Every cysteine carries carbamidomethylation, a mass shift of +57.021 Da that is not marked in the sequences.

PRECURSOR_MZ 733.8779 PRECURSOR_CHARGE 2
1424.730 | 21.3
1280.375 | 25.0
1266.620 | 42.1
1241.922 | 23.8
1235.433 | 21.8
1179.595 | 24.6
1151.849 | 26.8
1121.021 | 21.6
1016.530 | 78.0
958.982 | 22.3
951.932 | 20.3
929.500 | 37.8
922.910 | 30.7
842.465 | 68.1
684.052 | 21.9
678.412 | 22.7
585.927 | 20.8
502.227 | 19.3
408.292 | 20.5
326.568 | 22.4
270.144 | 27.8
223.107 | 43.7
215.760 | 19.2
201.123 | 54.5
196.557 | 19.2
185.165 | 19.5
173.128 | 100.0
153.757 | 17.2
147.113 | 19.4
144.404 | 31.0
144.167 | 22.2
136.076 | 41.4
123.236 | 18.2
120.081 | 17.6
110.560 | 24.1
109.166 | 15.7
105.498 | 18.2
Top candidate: SLSYSSPNLTELR
Assignment confidence: 0.90
Modifications: none
Formula: C63H103N17O23
Monoisotopic mass: 1465.7413 Da
Precursor error: -0.0 ppm
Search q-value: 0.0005
From protein: Zgc:136858 (zgc:136858, A0A671VCB2)
Stretches of unproven order: S1-L2, P7-R13
Peak assignments: Imm-Y 136.08; a2 173.13; b2 201.12; b3-H2O 270.14; y7 842.47; y8 929.50; y9 1016.53; y10 1179.60; y11 1266.62

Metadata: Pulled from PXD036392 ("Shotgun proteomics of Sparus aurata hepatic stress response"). The sample material stems from Sparus aurata. The protease here was trypsin. Which instrument? Q Exactive.